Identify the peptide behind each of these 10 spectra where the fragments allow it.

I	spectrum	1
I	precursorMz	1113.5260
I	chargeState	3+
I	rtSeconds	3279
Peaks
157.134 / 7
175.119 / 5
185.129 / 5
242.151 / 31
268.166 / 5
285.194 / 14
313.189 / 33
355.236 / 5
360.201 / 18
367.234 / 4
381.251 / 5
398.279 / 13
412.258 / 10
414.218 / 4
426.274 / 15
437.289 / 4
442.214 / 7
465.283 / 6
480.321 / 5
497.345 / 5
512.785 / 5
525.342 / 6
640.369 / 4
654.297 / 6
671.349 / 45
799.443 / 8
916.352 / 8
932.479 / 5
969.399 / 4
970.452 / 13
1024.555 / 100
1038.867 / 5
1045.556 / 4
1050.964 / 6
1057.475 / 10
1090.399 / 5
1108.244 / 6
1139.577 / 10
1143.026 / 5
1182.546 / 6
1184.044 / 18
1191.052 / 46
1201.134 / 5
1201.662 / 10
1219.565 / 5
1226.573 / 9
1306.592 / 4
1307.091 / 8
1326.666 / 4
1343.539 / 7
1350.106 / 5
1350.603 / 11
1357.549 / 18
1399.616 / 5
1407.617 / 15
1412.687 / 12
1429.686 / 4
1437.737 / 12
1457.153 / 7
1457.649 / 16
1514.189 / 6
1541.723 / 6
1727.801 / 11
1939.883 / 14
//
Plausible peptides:
1. ALGALVDSC[+57.0215]APGLC[+71.0371]PDWESWDPQKPVDNAR: 0.90
Calculated mass: 3337.5496 Da; Protein's organism: Homo sapiens; Order not fixed by the main ion series: A1-L2, P11-L13, P15-D16, S19-W20, P22-Q23, P25-D27, N28-A29
Annotation: a(2)+ 157.13, y(1)+ 175.12, b(2)+ 185.13, b(3)+ 242.15, int(PGL) 268.17, a(4)+ 285.19, b(4)+ 313.19, int(LGAL) 355.24, y(3)+ 360.20, a(5)+ 398.28, b(5)+ 426.27, int(PGLC[+71.0371]) 442.21, a(6)+ 497.35, y(9)++ 512.79, b(6)+ 525.34, b(7)+ 640.37, int(PGLC[+71.0371]PD) 654.30, y(6)+ 671.35, y(7)+ 799.44, y(16)++ 970.45, y(9)+ 1024.56, y(17)++ 1057.48, y(10)+ 1139.58, y(20)-NH3++ 1182.55, y(20)++ 1191.05, y(21)++ 1226.57, y(22)++ 1306.59, y(22)++ isotope 1307.09, y(23)++ 1350.11, y(23)++ isotope 1350.60, y(24)++ 1407.62, y(12)+ 1412.69, y(25)++ 1457.15, y(25)++ isotope 1457.65, y(13)+ 1541.72, y(14)+ 1727.80, y(16)+ 1939.88

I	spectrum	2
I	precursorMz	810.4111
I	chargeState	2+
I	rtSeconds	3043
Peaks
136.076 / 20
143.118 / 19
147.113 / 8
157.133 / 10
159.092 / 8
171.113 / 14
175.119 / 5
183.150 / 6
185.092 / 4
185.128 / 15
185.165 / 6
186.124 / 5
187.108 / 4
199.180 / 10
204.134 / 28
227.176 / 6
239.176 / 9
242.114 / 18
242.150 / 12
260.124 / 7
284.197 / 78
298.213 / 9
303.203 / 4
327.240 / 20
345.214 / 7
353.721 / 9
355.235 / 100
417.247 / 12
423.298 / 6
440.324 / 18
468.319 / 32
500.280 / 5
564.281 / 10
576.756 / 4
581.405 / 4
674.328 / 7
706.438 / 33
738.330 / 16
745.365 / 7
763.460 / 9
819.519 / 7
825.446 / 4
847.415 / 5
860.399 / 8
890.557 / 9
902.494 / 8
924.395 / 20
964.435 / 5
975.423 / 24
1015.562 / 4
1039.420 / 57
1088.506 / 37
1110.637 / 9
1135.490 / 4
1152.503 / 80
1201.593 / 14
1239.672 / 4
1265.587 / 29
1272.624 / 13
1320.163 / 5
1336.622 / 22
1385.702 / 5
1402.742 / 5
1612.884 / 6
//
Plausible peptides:
1. GIIAILDDAC[+71.0371]M[+15.9949]NVGK: 0.70
Annotation: a(2)+ 143.12, y(1)+ 147.11, int(IA-CO) 157.13, b(2)+ 171.11, int(IA) 185.13, y(2)-H2O+ 186.12, y(2)-NH3+ 187.11, int(II-CO) 199.18, y(2)+ 204.13, int(II) 227.18, b(3)+ 284.20, int(IIA) 298.21, y(3)+ 303.20, a(4)+ 327.24, b(4)+ 355.24, y(4)+ 417.25, a(5)+ 440.32, b(5)+ 468.32, y(5)-CH4SO+ 500.28, y(5)+ 564.28, y(10)++ 576.76, b(6)+ 581.41, y(6)-CH4SO+ 674.33, y(6)+ 738.33, y(7)-CH4SO+ 745.37, y(8)-CH4SO+ 860.40, y(8)+ 924.40, y(9)-CH4SO+ 975.42, y(9)+ 1039.42, y(10)-CH4SO+ 1088.51, y(10)-NH3+ 1135.49, y(10)+ 1152.50, y(11)-CH4SO+ 1201.59, y(11)+ 1265.59, y(12)-CH4SO+ 1272.62, y(12)+ 1336.62

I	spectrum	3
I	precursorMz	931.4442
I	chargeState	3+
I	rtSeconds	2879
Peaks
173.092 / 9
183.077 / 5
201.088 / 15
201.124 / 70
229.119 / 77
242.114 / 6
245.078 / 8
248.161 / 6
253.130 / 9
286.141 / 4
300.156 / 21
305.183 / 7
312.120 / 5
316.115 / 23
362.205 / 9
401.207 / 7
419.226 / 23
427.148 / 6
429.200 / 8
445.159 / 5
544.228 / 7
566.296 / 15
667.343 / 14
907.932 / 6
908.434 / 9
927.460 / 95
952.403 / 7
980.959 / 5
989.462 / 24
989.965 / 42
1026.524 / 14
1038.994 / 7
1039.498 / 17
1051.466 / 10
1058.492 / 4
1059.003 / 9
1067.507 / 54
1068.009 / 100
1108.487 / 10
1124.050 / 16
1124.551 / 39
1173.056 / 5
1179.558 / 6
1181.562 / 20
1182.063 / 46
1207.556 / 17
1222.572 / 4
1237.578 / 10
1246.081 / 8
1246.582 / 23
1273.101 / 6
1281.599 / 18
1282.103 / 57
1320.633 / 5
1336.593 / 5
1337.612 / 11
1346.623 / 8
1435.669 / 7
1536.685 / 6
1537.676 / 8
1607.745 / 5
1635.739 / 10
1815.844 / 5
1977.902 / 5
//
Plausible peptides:
1. DEIAEVANEIENLGSTEERKNM[+15.9949]QR as its M+1 isotope: 0.50
Annotation: b(2)+ 245.08, int(AEV) 300.16, b(4)+ 429.20, y(18)-H2O++ 1059.00, b(10)-NH3+ 1067.51, y(18)++ 1068.01, y(20)-H2O++ 1173.06, y(20)++ 1182.06

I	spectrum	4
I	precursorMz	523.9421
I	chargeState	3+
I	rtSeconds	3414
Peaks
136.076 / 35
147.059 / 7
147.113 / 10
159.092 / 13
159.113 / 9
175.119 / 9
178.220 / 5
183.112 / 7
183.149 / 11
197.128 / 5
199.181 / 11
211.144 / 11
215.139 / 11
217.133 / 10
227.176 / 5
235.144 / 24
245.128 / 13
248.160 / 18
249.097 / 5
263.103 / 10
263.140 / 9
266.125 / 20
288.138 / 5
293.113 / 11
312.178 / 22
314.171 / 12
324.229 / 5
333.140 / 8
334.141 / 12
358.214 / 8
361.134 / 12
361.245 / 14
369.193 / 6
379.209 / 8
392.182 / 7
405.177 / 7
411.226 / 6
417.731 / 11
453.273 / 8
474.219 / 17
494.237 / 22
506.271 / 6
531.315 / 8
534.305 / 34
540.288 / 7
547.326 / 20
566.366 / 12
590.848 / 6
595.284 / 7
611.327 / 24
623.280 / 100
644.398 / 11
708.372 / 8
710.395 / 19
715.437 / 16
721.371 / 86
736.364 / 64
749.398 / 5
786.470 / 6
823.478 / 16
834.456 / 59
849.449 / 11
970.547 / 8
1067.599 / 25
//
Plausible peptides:
1. HQLDEIIC[+71.0371]WLTK: 0.90
Calculated mass: 1568.8021 Da; Protein's organism: Homo sapiens; Order not fixed by the main ion series: H1-Q2
Annotation: y(1)+ 147.11, Imm-W 159.09, int(LT-H2O) 197.13, int(II-CO) 199.18, int(LT) 215.14, int(II) 227.18, y(2)+ 248.16, b(2)-NH3+ 249.10, b(2)+ 266.13, int(IC[+71.0371]) 288.14, int(C[+71.0371]W-CO) 333.14, int(C[+71.0371]W) 361.13, y(3)+ 361.25, b(3)+ 379.21, y(6)++ 417.73, int(IC[+71.0371]W) 474.22, b(4)+ 494.24, y(4)+ 547.33, a(5)+ 595.28, b(5)+ 623.28, y(11)-NH3++ 708.37, y(5)+ 721.37, b(6)+ 736.36, y(6)+ 834.46, b(7)+ 849.45

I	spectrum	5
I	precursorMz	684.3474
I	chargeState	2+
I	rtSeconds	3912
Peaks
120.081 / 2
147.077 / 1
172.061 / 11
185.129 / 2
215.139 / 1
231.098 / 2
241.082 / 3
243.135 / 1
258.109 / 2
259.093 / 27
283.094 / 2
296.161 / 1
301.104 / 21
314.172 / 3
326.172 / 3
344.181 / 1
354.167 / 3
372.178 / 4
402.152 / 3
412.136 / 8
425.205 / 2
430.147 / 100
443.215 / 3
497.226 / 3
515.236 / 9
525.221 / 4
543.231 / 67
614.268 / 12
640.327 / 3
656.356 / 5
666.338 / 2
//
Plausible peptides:
1. EIVTNFLAGFE[+57.0215]A: 0.35
Annotation: Imm-F 120.08, a(2)+ 215.14, b(2)+ 243.14, y(2)-H2O+ 258.11

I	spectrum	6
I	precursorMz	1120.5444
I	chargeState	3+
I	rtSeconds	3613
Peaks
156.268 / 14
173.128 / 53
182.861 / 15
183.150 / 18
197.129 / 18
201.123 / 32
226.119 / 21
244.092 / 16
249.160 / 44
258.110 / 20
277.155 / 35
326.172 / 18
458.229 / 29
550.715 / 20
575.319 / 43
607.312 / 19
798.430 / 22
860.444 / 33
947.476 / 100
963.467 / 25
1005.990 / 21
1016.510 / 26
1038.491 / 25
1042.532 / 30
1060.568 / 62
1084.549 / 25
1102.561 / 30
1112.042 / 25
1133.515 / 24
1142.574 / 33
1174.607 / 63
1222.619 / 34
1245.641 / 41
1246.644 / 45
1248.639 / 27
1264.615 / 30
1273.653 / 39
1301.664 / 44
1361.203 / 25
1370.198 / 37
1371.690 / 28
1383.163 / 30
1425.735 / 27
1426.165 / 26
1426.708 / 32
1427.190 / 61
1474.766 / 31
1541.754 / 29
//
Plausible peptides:
1. SLEQYDQVLDGAHGASLTDLAN[+0.9840]LSEGVSLAER: 0.25
2. SLEQYDQ[+0.9840]VLDGAHGASLTDLANLSEGVSLAER: 0.05
The site of the modification is ambiguous.
Annotation under the best match: a(2)+ 173.13, b(2)+ 201.12, b(4)+ 458.23, y(5)+ 575.32, y(8)+ 860.44, y(9)+ 947.48, b(8)+ 963.47, y(10)-H2O+ 1042.53, y(10)+ 1060.57, y(23)++ 1142.57, y(12)+ 1246.64, y(25)++ 1248.64, y(27)-H2O++ 1361.20, y(27)++ 1370.20, y(14)+ 1474.77

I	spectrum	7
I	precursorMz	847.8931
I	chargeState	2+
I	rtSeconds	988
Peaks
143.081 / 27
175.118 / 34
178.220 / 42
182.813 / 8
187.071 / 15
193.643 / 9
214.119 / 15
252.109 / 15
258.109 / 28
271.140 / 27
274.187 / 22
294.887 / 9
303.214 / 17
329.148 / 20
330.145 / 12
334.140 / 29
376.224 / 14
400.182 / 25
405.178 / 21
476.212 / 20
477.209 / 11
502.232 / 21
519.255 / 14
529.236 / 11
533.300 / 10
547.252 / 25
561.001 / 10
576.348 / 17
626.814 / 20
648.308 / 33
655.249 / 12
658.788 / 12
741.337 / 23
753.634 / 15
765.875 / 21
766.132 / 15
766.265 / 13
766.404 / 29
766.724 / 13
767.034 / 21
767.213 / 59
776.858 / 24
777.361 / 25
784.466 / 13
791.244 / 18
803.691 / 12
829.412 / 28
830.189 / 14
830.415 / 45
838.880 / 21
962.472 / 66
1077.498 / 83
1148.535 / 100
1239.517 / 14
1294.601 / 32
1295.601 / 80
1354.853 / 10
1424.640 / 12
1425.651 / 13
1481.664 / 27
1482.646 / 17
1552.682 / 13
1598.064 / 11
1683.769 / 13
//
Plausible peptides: unassigned

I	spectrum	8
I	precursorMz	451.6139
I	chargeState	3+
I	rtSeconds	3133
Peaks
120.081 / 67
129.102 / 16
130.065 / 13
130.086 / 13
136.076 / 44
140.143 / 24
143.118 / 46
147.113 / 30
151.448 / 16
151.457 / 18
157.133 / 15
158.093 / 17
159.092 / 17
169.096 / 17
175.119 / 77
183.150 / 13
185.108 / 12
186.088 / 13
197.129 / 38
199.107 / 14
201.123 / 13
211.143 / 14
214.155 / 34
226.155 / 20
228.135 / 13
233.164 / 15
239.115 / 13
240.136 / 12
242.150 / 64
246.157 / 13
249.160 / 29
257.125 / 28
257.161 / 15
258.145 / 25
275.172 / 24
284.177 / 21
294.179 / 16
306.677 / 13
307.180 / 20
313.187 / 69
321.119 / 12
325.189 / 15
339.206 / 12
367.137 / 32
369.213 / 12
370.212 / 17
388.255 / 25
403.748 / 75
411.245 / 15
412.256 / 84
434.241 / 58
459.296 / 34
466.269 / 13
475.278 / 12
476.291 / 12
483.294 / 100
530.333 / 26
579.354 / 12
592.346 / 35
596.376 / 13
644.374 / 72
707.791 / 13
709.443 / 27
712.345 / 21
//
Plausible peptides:
1. [+57.0215]-LAAVALINAAIQK: 0.75
Annotation: y(1)-H2O+ 129.10, y(1)-NH3+ 130.09, a(1)+ 143.12, y(1)+ 147.11, a(2)+ 214.16, b(2)+ 242.15, int(NAA) 257.13, y(2)-H2O+ 257.16, y(2)-NH3+ 258.15, y(2)+ 275.17, b(3)+ 313.19, int(INAA) 370.21, y(3)+ 388.26, b(4)+ 412.26, y(4)+ 459.30, b(5)+ 483.29, y(5)+ 530.33, b(6)+ 596.38, y(6)+ 644.37

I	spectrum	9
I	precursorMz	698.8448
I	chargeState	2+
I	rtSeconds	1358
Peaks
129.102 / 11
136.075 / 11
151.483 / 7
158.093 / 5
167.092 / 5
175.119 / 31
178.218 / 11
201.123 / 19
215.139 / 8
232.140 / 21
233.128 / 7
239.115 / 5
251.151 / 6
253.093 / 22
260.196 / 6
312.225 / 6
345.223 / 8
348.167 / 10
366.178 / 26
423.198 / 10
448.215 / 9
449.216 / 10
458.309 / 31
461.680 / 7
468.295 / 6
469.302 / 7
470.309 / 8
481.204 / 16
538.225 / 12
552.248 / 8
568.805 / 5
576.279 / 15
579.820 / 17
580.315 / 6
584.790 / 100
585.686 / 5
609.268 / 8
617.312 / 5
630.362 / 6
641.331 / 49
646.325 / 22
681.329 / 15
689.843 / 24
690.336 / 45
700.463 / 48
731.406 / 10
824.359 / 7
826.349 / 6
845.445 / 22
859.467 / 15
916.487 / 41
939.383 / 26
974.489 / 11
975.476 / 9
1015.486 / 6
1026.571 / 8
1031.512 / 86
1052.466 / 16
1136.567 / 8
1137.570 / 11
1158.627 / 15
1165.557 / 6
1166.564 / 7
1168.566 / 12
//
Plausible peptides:
1. DLHDANTD[+57.0215]LIGR: 0.75
Annotation: y(1)-NH3+ 158.09, y(1)+ 175.12, a(2)+ 201.12, y(2)+ 232.14, int(LH) 251.15, int(HD) 253.09, y(3)+ 345.22, b(3)-H2O+ 348.17, b(3)+ 366.18, y(4)+ 458.31, b(8)-NH3++ 461.68, b(4)+ 481.20, b(5)+ 552.25, y(10)-NH3++ 576.28, y(10)++ 584.79, y(5)+ 630.36, y(11)++ 641.33, prec-H2O++ 689.84, prec-NH3++ 690.34, y(6)+ 731.41, y(7)+ 845.45, y(8)+ 916.49, b(8)+ 939.38, y(9)+ 1031.51, b(9)+ 1052.47, b(10)+ 1165.56, b(10)+ isotope 1166.56, y(10)+ 1168.57

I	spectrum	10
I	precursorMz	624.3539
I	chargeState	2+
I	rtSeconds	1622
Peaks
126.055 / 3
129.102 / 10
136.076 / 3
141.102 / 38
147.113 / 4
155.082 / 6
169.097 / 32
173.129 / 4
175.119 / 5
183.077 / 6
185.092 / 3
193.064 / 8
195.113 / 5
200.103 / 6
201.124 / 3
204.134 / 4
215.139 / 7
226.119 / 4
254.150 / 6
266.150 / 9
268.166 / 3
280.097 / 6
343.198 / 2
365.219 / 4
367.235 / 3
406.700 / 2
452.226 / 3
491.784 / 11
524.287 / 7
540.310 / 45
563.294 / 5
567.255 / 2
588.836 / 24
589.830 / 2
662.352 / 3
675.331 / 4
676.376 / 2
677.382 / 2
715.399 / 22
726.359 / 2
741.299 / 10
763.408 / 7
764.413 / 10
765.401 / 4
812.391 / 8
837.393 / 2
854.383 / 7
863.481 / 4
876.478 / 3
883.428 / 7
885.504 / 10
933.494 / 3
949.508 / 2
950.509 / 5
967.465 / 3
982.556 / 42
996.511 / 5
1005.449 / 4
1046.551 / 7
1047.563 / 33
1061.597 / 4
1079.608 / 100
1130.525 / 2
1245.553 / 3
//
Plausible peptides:
1. APPPGLPAE[+57.0215]TIK: 0.70
Annotation: y(1)-H2O+ 129.10, a(2)+ 141.10, y(1)+ 147.11, int(PG) 155.08, b(2)+ 169.10, int(PP) 195.11, int(TI) 215.14, b(3)+ 266.15, int(PGL) 268.17, int(PPGL) 365.22, y(9)++ 491.78, y(10)++ 540.31, y(11)++ 588.84, y(6)+ 715.40, y(8)+ 885.50, y(9)+ 982.56, y(10)-H2O+ 1061.60, y(10)+ 1079.61

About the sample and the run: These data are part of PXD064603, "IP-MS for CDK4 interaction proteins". Biological source: Homo sapiens. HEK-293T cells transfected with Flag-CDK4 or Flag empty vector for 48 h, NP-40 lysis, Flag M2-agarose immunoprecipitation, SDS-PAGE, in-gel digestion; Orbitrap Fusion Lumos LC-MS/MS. Recorded for this sample: strain: HEK-293T; material: cells; genotype: Flag-CDK4 overexpression; treatment: anti-Flag immunoprecipitation; time: 48 h after transfection; extract: Flag M2-agarose pull-down, SDS-PAGE. Proteins were subjected to digestion with trypsin. Spectra were recorded on Orbitrap Fusion Lumos using HCD fragmentation.